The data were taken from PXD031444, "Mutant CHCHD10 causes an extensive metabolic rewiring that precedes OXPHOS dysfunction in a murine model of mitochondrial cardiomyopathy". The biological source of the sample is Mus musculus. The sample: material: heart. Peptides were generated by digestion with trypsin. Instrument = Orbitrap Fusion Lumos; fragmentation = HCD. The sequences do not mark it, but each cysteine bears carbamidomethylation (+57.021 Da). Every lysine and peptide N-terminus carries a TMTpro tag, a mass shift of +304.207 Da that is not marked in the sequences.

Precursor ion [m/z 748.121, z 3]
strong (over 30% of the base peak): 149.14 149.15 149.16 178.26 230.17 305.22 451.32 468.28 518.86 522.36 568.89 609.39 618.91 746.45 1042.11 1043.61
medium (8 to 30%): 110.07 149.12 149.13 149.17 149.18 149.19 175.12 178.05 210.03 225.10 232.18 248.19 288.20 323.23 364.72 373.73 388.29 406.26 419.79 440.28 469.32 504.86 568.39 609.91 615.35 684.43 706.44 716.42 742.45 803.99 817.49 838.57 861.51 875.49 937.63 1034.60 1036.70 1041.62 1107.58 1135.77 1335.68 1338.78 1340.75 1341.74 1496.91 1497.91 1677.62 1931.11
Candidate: TKVVVTMEHSAK (confidence 0.99)
Modifications: only the fixed ones | Formula: C81[13C]21H175N19[15N]6O27S | Theoretical neutral mass: 2241.3337 Da | Cleavages seen: 11 of 11 | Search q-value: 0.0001 | Observed mass: 2241.341 Da | Residues the ladder does not order: none
Fragment matches: imm(H) = 110.07, intact tag = 305.22, y4-18^2+ = 364.72, y4^2+ = 373.73, b1 = 406.26, b2^2+ = 419.79, y1 = 451.32, b3^2+ = 469.32, b4^2+ = 518.86, y2 = 522.36, b5^2+ = 568.39, y3 = 609.39, b6-18^2+ = 609.91, b6^2+ = 618.91, b7^2+ = 684.43, precursor-17^3+ = 742.45, y4 = 746.45, b9^2+ = 817.49, b2 = 838.57, y5 = 875.49, b3 = 937.63, b4 = 1036.70, y7 = 1107.58, b5 = 1135.77, b8 = 1496.91, b8 M+1 = 1497.91